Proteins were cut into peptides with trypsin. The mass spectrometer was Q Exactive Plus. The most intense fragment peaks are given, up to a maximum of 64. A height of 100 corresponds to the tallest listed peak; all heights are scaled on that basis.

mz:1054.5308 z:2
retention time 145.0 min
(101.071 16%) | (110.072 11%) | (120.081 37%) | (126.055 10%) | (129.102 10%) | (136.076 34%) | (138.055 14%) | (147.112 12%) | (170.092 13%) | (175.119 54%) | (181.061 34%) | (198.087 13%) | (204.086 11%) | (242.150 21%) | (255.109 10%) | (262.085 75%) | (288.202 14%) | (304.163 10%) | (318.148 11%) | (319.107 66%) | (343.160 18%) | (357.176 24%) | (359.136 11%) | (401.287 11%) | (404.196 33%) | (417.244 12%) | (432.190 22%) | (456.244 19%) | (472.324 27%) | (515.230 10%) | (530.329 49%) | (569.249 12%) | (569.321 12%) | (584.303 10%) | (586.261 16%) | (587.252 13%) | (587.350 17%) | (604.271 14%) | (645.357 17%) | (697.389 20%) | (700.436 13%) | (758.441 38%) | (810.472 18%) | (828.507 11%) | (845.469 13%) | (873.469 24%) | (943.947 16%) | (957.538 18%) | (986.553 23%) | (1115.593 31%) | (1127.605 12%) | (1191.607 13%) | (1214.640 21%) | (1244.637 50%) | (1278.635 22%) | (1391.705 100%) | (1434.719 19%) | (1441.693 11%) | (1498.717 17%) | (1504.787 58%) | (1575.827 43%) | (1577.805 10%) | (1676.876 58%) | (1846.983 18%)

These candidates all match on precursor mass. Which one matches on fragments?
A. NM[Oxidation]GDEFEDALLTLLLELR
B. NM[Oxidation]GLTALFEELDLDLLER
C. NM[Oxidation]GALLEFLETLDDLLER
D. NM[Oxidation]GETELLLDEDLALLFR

B = NM[Oxidation]GLTALFEELDLDLLER. Ion matches (b and y): 7 for A, 19 for B, 9 for C and 4 for D.

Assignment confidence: 0.99
Assigned peaks: 175.119 -> y1, 304.163 -> y2, 417.244 -> y3, 530.329 -> y4, 645.357 -> y5, 758.441 -> y6, 873.469 -> y7, 986.553 -> y8, 1115.593 -> y9, 1244.637 -> y10, 1391.705 -> y11, 1504.787 -> y12, 1575.827 -> y13, 1676.876 -> y14, 1846.983 -> y16, 262.085 -> b2, 319.107 -> b3, 432.190 -> b4, 604.271 -> b6, 198.087 -> b2-CH4SO, 255.109 -> b3-CH4SO, 515.230 -> b5-H2O, 586.261 -> b6-H2O, 587.252 -> b6-NH3, 404.196 -> a4, 318.148 -> int(M[Oxidation]GL), 120.081 -> Imm-F